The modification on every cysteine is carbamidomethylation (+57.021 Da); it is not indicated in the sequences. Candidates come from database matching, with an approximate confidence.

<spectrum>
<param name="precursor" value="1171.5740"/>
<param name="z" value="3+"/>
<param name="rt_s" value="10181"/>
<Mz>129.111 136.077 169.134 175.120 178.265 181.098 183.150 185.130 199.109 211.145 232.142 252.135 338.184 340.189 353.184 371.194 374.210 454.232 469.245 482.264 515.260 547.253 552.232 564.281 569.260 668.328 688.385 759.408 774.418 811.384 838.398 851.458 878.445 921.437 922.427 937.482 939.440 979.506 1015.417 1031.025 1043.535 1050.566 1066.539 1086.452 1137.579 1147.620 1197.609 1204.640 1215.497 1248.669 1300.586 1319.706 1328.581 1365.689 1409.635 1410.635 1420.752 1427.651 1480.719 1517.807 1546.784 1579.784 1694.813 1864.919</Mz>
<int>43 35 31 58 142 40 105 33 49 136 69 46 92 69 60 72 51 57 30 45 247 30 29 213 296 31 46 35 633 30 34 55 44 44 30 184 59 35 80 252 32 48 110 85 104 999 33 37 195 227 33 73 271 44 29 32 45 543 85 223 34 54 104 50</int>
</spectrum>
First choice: DDYGVQEAHAEIVPLENDPTATPLYPLPEYR, 99%
Modified residues: none
Monoisotopic mass: 3511.6783 Da
Explained intensity: 71%
Bond coverage: 16 of 30
Taxon: Rhizobium etli
Peaks accounted for:
| m/z | ion |
|---|---|
| 136.08 | Imm-Y |
| 175.12 | y1 |
| 181.10 | internal PT-H2O |
| 183.15 | internal PL-CO |
| 199.11 | internal PT |
| 211.15 | internal PL |
| 338.18 | y2 |
| 340.19 | internal PLE |
| 371.19 | internal PTAT |
| 374.21 | internal PLY |
| 454.23 | internal PLEN |
| 469.25 | y7²⁺ |
| 547.25 | y4-NH3 |
| 564.28 | y4 |
| 569.26 | internal PLEND |
| 759.41 | y13²⁺ |
| 774.42 | y6 |
| 937.48 | y7 |
| 1015.42 | b9 |
| 1043.54 | y18²⁺ |
| 1050.57 | y8 |
| 1086.45 | b10 |
| 1147.62 | y9 |
| 1215.50 | b11 |
| 1248.67 | y10 |
| 1300.59 | a12 |
| 1319.71 | y11 |
| 1328.58 | b12 |
| 1409.64 | b13-H2O |
| 1410.64 | b13-NH3 |
| 1420.75 | y12 |
| 1427.65 | b13 |
| 1517.81 | y13 |

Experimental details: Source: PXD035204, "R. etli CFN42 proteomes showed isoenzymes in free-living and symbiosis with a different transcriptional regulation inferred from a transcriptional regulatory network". The biological material was derived from Rhizobium etli CFN 42. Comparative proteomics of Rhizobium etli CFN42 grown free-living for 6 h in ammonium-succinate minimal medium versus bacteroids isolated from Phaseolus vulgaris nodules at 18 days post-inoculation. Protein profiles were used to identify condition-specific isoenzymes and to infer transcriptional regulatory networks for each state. Conditions of this sample: strain: CFN42; material: bacteroids from root nodules; setting: symbiosis with Phaseolus vulgaris; time: 18 days post-inoculation. The protease used was trypsin. Recorded with HCD fragmentation (instrument: LTQ).